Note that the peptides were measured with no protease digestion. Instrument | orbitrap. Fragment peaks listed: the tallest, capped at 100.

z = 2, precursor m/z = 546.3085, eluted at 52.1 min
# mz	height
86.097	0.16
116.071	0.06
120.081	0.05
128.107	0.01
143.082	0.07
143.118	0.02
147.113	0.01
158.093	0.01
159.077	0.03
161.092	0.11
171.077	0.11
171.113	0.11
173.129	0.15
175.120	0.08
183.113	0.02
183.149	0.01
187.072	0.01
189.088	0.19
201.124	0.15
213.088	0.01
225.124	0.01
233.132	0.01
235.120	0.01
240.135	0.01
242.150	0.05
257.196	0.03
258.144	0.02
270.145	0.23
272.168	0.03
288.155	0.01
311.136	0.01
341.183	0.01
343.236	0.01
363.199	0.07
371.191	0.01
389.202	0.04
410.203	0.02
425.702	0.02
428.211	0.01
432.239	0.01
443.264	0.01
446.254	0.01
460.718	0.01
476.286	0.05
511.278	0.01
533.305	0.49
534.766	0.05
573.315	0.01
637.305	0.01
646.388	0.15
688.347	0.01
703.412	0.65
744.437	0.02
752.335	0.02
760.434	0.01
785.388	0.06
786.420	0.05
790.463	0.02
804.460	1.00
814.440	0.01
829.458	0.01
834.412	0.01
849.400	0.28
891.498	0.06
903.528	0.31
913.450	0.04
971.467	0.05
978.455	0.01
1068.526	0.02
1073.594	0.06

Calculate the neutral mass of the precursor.
The expression (m/z − 1.00728) × 2 evaluates to 1090.602 Da.

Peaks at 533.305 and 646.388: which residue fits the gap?
It works out to 113.083, which fits leucine or isoleucine (L/I) (residue mass 113.084).

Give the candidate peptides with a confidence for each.
STVTGLGLSTR
Conf.: 0.99

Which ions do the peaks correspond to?
86.097 [imm L/I], 143.118 [internal GL-CO], 158.093 [y1-NH3], 159.077 [internal TG], 161.092 [a2], 171.077 [b2-H2O], 171.113 [internal GL], 173.129 [internal TV-CO], 175.120 [y1], 183.113 [internal TV-H2O], 189.088 [b2], 201.124 [internal TV], 240.135 [internal VTG-H2O], 258.144 [internal VTG], 270.145 [b3-H2O], 288.155 [b3], 363.199 [y3], 371.191 [b4-H2O], 389.202 [b4], 428.211 [b5-H2O], 443.264 [y9-H2O²⁺], 476.286 [y4], 533.305 [y5], 646.388 [y6], 703.412 [y7], 804.460 [y8], 903.528 [y9]

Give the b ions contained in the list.
b2, b3 and b4.

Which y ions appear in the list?
y1, y3, y4, y5, y6, y7, y8 and y9.

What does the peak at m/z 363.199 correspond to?
Identity of m/z 363.199: y3 - the last 3 residues (STR), charge 1+.

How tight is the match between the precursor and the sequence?
Computed m/z 546.3064, giving +3.9 ppm error.